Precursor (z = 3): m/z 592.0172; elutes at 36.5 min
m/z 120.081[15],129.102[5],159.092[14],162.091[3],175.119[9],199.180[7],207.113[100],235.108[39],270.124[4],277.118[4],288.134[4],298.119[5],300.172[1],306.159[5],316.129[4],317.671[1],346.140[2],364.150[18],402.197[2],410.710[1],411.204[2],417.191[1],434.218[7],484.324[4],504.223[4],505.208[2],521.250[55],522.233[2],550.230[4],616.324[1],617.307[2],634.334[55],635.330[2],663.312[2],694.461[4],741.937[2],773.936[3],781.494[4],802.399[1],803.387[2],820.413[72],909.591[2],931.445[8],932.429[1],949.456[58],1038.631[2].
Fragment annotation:
y1 +R	175.12
y4 +PIV	484.32
y6 +PL	694.46
y7 +S	781.49
y8 +K	909.59
y9 +E	1038.63
y13²⁺	773.94
y13-CH4SO²⁺	741.94
a2	199.18
immonium F	120.08
Rank 1: LLFTM[Oxidation]LEKSPLPIVR at M+1
Certainty: 90%
Modified residues: oxidation on M5
Elemental formula: C83H141N19O21S
Theoretical neutral mass: 1772.0270 Da
Explained intensity: 9%
Source protein: Condensin complex subunit 1 (NCAPD2, Q15021)
Residues: 1058-1072
Taxon: Homo sapiens

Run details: In terms of species, the sample is from Homo sapiens. The peptides result from digestion with trypsin. The method of fragmentation was HCD.